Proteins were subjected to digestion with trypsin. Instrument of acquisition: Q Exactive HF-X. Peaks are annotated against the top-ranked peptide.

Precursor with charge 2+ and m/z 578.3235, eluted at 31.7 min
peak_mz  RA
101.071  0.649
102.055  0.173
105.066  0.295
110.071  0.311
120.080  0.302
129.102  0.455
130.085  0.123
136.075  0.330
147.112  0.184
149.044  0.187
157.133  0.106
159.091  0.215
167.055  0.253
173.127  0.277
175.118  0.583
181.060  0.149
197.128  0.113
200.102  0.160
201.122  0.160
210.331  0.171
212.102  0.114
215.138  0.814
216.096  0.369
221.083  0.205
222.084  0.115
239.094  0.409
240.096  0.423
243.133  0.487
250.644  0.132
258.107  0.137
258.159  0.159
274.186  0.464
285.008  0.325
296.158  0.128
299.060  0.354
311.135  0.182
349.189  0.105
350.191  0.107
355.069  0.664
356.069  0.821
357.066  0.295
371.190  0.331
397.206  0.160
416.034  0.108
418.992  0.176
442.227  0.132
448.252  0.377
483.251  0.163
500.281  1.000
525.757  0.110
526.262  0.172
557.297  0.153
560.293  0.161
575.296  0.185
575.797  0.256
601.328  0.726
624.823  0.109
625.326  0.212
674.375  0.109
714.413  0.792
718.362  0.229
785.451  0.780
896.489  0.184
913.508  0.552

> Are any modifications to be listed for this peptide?
No, there is none to report.

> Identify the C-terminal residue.
It is arginine (R).

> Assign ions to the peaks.
y1+ at 175.12, y2+ at 274.19, y4+ at 500.28, y5+ at 601.33, y6+ at 714.41, y7+ at 785.45, y8+ at 913.51, b2+ at 243.13, b3+ at 371.19, b4+ at 442.23, y4-NH3+ at 483.25, y8-NH3+ at 896.49, y8-H2O++ at 448.25, a2+ at 215.14, immonium Q at 101.07, immonium E at 102.06

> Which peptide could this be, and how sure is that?
LEQALTPEVR (prob. 99%)

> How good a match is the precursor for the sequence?
The theoretical m/z is 578.3220, which gives an error of +2.5 ppm.